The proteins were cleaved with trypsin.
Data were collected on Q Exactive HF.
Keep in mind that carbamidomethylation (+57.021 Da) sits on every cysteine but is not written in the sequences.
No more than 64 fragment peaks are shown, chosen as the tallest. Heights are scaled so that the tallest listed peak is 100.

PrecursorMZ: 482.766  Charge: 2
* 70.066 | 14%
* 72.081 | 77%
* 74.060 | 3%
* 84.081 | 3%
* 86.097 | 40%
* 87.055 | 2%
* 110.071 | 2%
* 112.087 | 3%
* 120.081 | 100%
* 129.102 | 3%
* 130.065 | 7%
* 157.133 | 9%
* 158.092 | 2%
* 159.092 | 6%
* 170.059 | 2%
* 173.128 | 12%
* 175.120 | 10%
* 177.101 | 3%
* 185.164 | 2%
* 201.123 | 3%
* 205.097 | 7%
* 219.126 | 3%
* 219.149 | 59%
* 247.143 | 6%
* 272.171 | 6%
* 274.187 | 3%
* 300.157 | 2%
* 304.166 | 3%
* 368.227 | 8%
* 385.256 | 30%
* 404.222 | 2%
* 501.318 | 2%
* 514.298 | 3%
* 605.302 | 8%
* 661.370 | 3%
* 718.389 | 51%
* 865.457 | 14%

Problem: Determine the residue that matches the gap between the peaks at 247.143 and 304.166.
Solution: Here the gap is 57.023, a match for glycine (G) with its residue mass of 57.021.

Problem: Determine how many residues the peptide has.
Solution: Length: 8 residues.

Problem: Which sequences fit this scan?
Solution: VFGFEPRL (99%)

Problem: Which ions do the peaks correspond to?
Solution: 385.256 y3, 514.298 y4, 661.370 y5, 718.389 y6, 865.457 y7, 247.143 b2, 304.166 b3, 368.227 y3-NH3, 219.149 a2, 177.101 internal FG-CO, 205.097 internal FG, 70.066 imm P, 72.081 imm V, 86.097 imm L/I, 112.087 imm R-NH3, 120.081 imm F

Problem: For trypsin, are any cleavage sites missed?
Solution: 1, after R7.